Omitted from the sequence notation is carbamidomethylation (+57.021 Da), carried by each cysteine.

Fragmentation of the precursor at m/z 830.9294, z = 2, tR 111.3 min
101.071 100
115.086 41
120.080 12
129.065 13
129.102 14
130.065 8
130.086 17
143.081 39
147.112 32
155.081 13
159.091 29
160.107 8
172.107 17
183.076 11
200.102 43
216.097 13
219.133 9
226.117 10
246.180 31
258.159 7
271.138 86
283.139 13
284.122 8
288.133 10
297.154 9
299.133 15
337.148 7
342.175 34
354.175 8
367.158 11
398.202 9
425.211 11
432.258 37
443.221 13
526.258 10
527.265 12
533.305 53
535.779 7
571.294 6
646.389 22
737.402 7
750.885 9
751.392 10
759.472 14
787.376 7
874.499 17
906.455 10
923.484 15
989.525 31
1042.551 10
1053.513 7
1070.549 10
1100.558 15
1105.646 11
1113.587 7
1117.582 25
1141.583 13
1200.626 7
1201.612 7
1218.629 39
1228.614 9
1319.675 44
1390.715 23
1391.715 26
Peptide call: AAQATTQDDLLTWVK
Chance of being right: 99%
Modified residues: none | Monoisotopic mass: 1659.8468 Da | Precursor error: -1.5 ppm | Cleavages seen: 13 of 14 | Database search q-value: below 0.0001 | Residues whose order the peaks leave open: none
Peak identities: [(101.071, "immonium Q"), (115.086, "a2"), (129.102, "y1-H2O"), (130.086, "y1-NH3"), (143.081, "b2"), (147.112, "y1"), (159.091, "immonium W"), (172.107, "internal-AQ-CO"), (200.102, "internal-AQ"), (246.180, "y2"), (271.138, "b3"), (288.133, "internal-TW"), (342.175, "b4"), (425.211, "b5-H2O"), (432.258, "y3"), (443.221, "b5"), (526.258, "b6-H2O"), (533.305, "y4"), (646.389, "y5"), (750.885, "y13-H2O++"), (751.392, "y13-H2O++ 13C"), (759.472, "y6"), (874.499, "y7"), (989.525, "y8"), (1100.558, "y9-NH3"), (1117.582, "y9"), (1200.626, "y10-H2O"), (1201.612, "y10-NH3"), (1218.629, "y10"), (1319.675, "y11"), (1390.715, "y12"), (1391.715, "y12 13C")]

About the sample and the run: The sample: organism: Arabidopsis thaliana; strain: Col-0; material: purified chloroplasts from rosette leaves; time: about 9 weeks after sowing; medium: potting mix, short day (10 h light); extract: PreOmics iST lysis, S-trap tryptic digest. Cleaved with trypsin. Instrument: Q Exactive HF, HCD.